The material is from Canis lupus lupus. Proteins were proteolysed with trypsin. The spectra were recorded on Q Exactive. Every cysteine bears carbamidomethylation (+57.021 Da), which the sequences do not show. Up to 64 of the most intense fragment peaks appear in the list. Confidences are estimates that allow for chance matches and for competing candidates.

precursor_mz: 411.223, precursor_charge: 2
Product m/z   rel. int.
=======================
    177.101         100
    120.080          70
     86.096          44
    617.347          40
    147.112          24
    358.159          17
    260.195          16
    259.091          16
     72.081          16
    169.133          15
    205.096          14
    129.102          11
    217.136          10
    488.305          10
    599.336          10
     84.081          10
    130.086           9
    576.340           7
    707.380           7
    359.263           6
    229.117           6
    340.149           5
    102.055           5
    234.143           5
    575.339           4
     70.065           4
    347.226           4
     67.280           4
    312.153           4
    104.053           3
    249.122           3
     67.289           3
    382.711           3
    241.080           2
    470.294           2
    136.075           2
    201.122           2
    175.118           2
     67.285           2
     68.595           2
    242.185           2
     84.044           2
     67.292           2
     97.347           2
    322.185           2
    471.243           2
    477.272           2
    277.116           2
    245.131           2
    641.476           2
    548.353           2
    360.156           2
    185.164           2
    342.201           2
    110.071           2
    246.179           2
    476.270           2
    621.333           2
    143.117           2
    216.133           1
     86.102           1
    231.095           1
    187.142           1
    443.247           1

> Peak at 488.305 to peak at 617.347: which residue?
The two peaks differ by 129.042; this matches glutamate (E), residue mass 129.043.

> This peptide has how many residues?
The peptide has 7 residues.

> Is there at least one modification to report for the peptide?
No reportable modification.

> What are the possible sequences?
GFEEVIK
ID confidence: secure, 99%
Other possibilities: none

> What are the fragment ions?
  177.10 a2
  120.08 Imm-F
  86.10 Imm-L/I
  617.35 y5
  147.11 y1
  358.16 int(EEV)
  260.20 y2
  259.09 int(EE)
  72.08 Imm-V
  205.10 b2
  129.10 y1-H2O
  488.31 y4
  599.34 y5-H2O
  84.08 Imm-K-NH3
  130.09 y1-NH3
  359.26 y3
  229.12 int(EV)
  340.15 int(EEV-H2O)
  102.06 Imm-E
  249.12 int(FE-CO)
  382.71 y6^2+
  241.08 int(EE-H2O)
  470.29 y4-H2O
  201.12 int(EV-CO)
  242.19 y2-H2O
  84.04 Imm-E-H2O
  471.24 int(EEVI)
  277.12 int(FE)
  342.20 int(EVI)
  231.10 int(EE-CO)